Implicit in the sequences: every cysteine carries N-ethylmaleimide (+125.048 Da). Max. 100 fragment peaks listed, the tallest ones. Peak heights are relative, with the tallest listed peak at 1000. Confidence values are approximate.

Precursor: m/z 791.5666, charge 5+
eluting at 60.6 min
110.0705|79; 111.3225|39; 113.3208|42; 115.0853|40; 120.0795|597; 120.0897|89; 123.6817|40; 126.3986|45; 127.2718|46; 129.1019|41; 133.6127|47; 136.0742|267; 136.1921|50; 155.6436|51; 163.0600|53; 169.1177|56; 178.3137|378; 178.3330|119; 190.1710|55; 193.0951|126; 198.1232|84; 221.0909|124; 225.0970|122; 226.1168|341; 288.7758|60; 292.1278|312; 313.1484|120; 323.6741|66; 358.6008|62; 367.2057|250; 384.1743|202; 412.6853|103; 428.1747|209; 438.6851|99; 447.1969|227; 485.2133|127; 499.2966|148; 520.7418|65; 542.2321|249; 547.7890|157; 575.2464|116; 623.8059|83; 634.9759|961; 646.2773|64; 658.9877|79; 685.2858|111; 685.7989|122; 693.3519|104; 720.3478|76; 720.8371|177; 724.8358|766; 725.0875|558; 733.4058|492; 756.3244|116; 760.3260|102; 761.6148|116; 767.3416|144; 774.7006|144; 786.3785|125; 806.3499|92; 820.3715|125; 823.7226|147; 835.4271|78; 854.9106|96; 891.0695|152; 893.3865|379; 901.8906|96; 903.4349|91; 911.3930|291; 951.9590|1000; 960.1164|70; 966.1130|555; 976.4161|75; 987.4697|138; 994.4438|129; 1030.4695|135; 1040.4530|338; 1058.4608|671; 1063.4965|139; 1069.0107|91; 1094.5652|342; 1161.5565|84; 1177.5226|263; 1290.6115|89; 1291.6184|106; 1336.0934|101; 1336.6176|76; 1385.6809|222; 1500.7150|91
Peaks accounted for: 499.2966 (y5), 733.4058 (y7 +PH), 367.2057 (y7^2), 1094.5652 (y10 +PTY), 547.7890 (y10^2), 1385.6809 (y13 +GAY), 693.3519 (y13^2), 1500.7150 (y14 +N[+0.9840]), 786.3785 (y15^2 +A), 854.9106 (y16^2 +H), 903.4349 (y17^2 +P), 951.9590 (y18^2 +P), 634.9759 (y18^3), 987.4697 (y19^2 +A), 1069.0107 (y20^2 +Y), 1161.5565 (y22^2 +GQ), 774.7006 (y22^3), 823.7226 (y23^3 +F), 891.0695 (y25^3 +SD), 966.1130 (y27^3 +PQ), 225.0970 (b2 +HS), 485.2133 (b4 +PY), 542.2321 (b5 +G), 767.3416 (b7 +PQ), 384.1743 (b7^2), 412.6853 (b8^2 +G), 911.3930 (b9 +S), 1058.4608 (b10 +F), 685.7989 (b13^2 +PQS), 806.3499 (b8-H2O), 893.3865 (b9-H2O), 447.1969 (b9-H2O^2), 1040.4530 (b10-H2O), 1030.4695 (a10), 193.0951 (internal-YG-CO), 198.1232 (internal-PQ-CO), 221.0909 (internal-YG), 226.1168 (internal-PQ), 292.1278 (internal-QY), 313.1484 (internal-PQS), 428.1747 (internal-PQSD), 575.2464 (internal-PQSDF), 110.0705 (immonium H), 120.0795 (immonium F), 136.0742 (immonium Y)
Interpretation: HSPYGPQGSFPQSDFGQYAPPHAN[+0.9840]GAYPTYPHGGIPR
Match confidence: 99%
Chemical formula: C181H245N49O53; Mass error: -0.4 ppm; Bond coverage: 22 of 36; Observed mass: 3952.797 Da

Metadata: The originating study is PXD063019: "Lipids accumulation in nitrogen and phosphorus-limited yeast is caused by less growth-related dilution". Species in the dataset: Yarrowia lipolytica and Rhodotorula toruloides. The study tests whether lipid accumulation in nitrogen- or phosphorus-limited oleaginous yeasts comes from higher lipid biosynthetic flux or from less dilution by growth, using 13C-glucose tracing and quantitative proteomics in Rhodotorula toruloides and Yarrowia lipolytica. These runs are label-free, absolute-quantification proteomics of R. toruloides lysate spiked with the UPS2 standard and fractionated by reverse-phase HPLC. Experimental condition: strain: IFO0880; material: cells; method: label-free data-dependent acquisition, Orbitrap Fusion Lumos. The peptides come from proteins digested with trypsin. Peptides were fragmented with HCD.